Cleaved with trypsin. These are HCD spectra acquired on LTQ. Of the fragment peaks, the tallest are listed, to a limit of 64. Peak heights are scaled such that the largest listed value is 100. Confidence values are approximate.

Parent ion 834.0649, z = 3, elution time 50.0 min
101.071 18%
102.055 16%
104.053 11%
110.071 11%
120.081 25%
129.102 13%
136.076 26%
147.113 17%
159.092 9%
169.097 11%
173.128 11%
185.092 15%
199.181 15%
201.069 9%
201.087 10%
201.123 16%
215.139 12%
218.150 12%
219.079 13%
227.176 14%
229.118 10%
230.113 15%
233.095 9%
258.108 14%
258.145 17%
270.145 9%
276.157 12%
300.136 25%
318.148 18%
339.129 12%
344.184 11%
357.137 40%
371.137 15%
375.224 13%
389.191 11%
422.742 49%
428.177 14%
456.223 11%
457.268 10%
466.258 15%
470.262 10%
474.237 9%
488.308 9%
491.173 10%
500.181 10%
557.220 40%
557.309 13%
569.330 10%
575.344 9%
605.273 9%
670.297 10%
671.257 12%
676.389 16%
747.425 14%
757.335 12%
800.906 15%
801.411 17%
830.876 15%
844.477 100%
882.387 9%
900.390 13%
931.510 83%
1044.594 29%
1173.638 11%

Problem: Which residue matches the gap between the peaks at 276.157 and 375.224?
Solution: Between the peaks lies a gap of 99.067, matching valine (V), for which the residue mass is 99.068.

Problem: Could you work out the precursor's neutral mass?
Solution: 2499.173 Da, where the mass equals 3 times (m/z − 1.00728).

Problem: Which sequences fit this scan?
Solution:
1. MSVASFYNPGSDAEISPATSLVEK (0.99)

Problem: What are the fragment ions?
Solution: y1 (147.113); y2 (276.157); y3 (375.224); y4 (488.308); y5 (575.344); y6 (676.389); y7 (747.425); y8 (844.477); y8^2 (422.742); y9 (931.510); y9^2 (466.258); y10 (1044.594); y11 (1173.638); y16^2 (800.906); b2 (219.079); b3 (318.148); b8 (900.390); y1-H2O (129.102); y2-H2O (258.145); b2-H2O (201.069); b3-H2O (300.136); b6-H2O (605.273); b8-H2O (882.387); int(PA) (169.097); int(IS-CO) (173.128); int(SP) (185.092); int(AE) (201.087); int(IS) (201.123); int(VE) (229.118); int(PAT) (270.145); int(PGSDA) (428.177); int(PATSL) (470.262); int(PGSDAE) (557.220); int(PATSLV) (569.330); immonium E (102.055); immonium M (104.053); immonium F (120.081); immonium Y (136.076); y16^2 isotope (801.411)